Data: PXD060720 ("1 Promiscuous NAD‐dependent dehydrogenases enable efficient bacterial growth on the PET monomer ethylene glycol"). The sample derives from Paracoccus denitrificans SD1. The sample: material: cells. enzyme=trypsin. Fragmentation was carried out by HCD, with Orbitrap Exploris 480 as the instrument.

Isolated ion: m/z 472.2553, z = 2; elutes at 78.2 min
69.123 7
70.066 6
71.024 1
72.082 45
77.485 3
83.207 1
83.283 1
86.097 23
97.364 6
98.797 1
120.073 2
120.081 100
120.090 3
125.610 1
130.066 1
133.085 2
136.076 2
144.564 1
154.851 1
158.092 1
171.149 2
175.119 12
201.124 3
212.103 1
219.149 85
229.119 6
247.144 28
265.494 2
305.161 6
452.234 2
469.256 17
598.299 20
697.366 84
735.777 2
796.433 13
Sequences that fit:
#1 FVVEFFR | 99%
PTMs: none; Formula: C48H66N10O10; Calculated monoisotopic mass: 942.4963 Da; Precursor error: -0.3 ppm; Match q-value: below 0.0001; Neutral mass: 942.496 Da; Order taken from the database: none
Interpreted peaks: V immonium 72.082, F immonium 120.081, y1-NH3+ 158.092, y1+ 175.119, int VE-CO 201.124, a2+ 219.149, int VE 229.119, b2+ 247.144, y2-NH3+ 305.161, y3-NH3+ 452.234, y3+ 469.256, y4+ 598.299, y5+ 697.366, y6+ 796.433